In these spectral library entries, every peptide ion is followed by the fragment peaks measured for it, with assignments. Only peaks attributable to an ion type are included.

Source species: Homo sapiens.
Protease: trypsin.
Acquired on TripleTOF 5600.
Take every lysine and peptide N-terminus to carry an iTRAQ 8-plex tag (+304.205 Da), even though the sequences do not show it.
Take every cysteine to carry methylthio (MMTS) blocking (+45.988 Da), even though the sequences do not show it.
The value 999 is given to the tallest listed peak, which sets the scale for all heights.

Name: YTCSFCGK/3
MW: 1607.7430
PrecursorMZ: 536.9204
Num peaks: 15
136.076 101 imm. Y
305.212 291 tag ion
440.282 152 a1
451.315 806 y1
468.276 749 b1
508.338 999 y2
551.318 207 b2-18
569.330 187 b2
657.336 676 y3
718.314 149 b3
787.339 490 b4-18
804.402 90 y4
805.352 378 b4
934.417 90 b5-18
952.412 169 b5
Match confidence: near certain

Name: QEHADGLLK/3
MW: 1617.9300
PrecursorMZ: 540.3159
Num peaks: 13
102.054 179 imm. E
110.072 999 imm. H
305.210 340 tag ion
350.189 234 b3^2
433.270 508 b1
443.222 248 b5^2
451.315 763 y1
471.732 166 b6^2
534.313 166 p-18^3
562.312 538 b2
564.400 200 y2
734.509 151 y4
770.408 105 b4
Match confidence: near certain

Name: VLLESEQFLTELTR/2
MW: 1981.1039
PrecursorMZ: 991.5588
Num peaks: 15
175.118 301 y1
305.212 174 tag ion
389.250 151 y3
404.280 999 b1
489.368 69 a2
517.358 205 b2
630.451 313 b3
759.479 185 b4
1007.550 104 y8
1103.638 109 b7
1223.611 106 y10
1250.683 69 b8
1335.668 69 y11-17
1352.672 324 y11
1465.724 243 y12
Match confidence: near certain

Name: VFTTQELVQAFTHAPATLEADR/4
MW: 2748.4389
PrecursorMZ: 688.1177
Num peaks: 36
110.073 188 imm. H
158.092 62 y1-17
175.118 292 y1
200.102 60 QA internal
209.102 95 HA internal
211.120 48 TH-28 internal
215.141 80 TL internal
228.135 106 VQ internal
230.113 108 TQ internal
239.115 70 TH internal
243.135 63 EL internal
270.147 54 PAT internal
299.173 69 VQA internal
305.210 191 tag ion
361.185 151 y3
404.278 999 b1
490.219 124 y4
523.352 73 a2
551.347 545 b2
603.308 57 y5
634.390 277 b3-18
652.398 194 b3
704.345 76 y6
735.432 119 b4-18
753.446 63 b4
775.399 65 y7
855.422 55 y8-17
872.447 983 y8
881.505 66 b5
943.482 431 y9
1010.552 225 b6
1080.538 189 y10
1123.644 67 b7
1181.599 82 y11
1328.668 49 y12
1509.750 54 y14-18
Match confidence: near certain